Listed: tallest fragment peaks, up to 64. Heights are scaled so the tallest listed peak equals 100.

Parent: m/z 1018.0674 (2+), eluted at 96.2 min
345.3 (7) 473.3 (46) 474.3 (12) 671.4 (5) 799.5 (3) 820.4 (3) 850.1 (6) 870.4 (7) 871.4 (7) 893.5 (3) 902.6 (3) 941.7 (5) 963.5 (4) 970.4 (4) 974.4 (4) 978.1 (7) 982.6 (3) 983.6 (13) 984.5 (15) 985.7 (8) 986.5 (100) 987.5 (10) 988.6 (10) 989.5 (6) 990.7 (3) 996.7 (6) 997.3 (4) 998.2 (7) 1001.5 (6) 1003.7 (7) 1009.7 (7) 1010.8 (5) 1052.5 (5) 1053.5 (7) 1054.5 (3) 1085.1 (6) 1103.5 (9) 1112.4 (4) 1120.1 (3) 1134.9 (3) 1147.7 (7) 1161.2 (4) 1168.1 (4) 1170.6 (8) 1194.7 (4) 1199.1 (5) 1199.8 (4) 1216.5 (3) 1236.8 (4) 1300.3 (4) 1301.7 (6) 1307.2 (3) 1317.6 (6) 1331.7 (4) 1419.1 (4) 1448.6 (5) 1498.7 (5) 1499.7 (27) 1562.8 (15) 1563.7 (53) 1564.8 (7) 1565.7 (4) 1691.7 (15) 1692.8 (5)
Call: (+229.16)-INTLQAIWMM(+15.99)DPK(+229.16)
Match probability: 0.60
Could also be: (+229.16)-INTLQAIWM(+15.99)MDPK(+229.16) 0.35
The fragments leave the site open.
Source protein: Heat shock protein 75 kDa, mitochondrial (Trap1, Q9CQN1)
Annotated peaks, taking the likeliest candidate: 473.3: y2, 1052.5: y6, 1236.8: y8, 671.4: b4, 799.5: b5, 870.4: b6, 983.6: b7, 1562.8: b11, 474.3: y2 M+1

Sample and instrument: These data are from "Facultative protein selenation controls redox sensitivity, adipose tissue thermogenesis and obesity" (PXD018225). Organism(s): Mus musculus. Enzymatic digestion was performed using trypsin. MS instrument: LTQ Orbitrap Velos | fragmentation: CID. Fragments were measured at unit resolution, so match them within 0.5 m/z.